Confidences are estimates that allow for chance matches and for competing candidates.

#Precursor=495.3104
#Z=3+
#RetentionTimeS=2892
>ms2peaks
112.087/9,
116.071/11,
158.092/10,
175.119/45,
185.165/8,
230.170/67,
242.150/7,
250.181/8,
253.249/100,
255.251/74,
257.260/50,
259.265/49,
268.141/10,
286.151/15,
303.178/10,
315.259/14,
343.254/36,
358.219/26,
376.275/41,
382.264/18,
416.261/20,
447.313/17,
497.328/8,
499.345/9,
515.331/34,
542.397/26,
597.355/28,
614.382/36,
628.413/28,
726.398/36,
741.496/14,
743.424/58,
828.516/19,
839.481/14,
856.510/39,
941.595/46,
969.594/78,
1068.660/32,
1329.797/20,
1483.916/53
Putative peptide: [+229.1629]-IRDEILVIQR 99%
Molecular formula: C63[13C]4H119N18[15N]O18; Theoretical neutral mass: 1482.9085 Da; Mass error: +0.6 ppm; Matched intensity: 62%; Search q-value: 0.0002; Protein match: Alpha-glucan water dikinase 1 (KIW84_043385, A0A9D4XFA3); Taxon: Pisum sativum; Residues the ladder does not order: none
Fragment assignments:
175.12 → y1
303.18 → y2
416.26 → y3
515.33 → y4
628.41 → y5
741.50 → y6
343.25 → b1
250.18 → b2++
614.38 → b3
743.42 → b4
856.51 → b5
969.59 → b6
1068.66 → b7
158.09 → y1-NH3
286.15 → y2-NH3
597.36 → b3-NH3
726.40 → b4-NH3
839.48 → b5-NH3
315.26 → a1
828.52 → a5
941.60 → a6
1483.92 → precursor
242.15 → int. IQ
112.09 → imm. R-NH3
230.17 → intact tag

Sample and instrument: Taxon: Lathyrus oleraceus subsp. oleraceus. Sample conditions: material: seed protein isolate. The proteins underwent trypsin digestion. Instrument | Q Exactive.